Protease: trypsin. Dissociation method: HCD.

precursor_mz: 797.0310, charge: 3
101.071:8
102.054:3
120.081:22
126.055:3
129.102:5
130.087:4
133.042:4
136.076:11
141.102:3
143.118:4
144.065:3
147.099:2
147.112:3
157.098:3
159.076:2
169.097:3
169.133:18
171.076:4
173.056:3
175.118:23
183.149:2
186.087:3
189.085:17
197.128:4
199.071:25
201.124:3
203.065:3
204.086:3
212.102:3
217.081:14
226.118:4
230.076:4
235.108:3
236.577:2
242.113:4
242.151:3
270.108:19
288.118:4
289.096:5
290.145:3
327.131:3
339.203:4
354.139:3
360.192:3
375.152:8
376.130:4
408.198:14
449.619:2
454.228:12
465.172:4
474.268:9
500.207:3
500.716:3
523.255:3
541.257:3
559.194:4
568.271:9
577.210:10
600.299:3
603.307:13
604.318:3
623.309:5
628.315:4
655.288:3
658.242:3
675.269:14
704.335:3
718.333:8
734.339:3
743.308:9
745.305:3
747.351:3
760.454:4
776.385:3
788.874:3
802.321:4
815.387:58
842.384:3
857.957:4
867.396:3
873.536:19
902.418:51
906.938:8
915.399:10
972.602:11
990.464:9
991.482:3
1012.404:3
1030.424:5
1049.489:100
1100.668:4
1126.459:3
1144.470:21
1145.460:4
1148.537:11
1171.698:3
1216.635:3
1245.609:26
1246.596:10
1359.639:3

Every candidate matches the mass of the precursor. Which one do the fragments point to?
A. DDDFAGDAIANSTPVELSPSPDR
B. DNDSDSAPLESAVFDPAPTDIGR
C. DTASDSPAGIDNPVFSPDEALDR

DTASDSPAGIDNPVFSPDEALDR, choice C. b and y ions that find a matching peak: 2 for A, 2 for B and 22 for C.

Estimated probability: 0.99
What each peak is: 102.054 -> immonium E, 120.081 -> immonium F, 141.102 -> internal PA-28, 159.076 -> internal AS, 169.097 -> internal PA, 169.133 -> internal PV-28, 175.118 -> y(1), 189.085 -> a(2), 197.128 -> internal PV, 199.071 -> b(2)-18, 203.065 -> internal SD, 212.102 -> internal NP, 217.081 -> b(2), 226.118 -> internal PAG, 230.076 -> internal DN, 235.108 -> internal FS, 242.151 -> internal AGI, 270.108 -> b(3)-18, 288.118 -> b(3), 290.145 -> y(2), 327.131 -> internal DNP, 339.203 -> internal PAGI, 375.152 -> b(4), 408.198 -> y(7)(2+), 454.228 -> internal PAGID, 474.268 -> y(4), 559.194 -> b(6)-18, 568.271 -> internal PAGIDN, 577.210 -> b(6), 603.307 -> y(5), 623.309 -> y(11)(2+), 718.333 -> y(6), 745.305 -> b(8), 802.321 -> b(9), 815.387 -> y(7), 902.418 -> y(8), 906.938 -> y(17)(2+), 915.399 -> b(10), 1030.424 -> b(11), 1049.489 -> y(9), 1126.459 -> b(12)-18, 1144.470 -> b(12), 1245.609 -> y(11), 1359.639 -> y(12)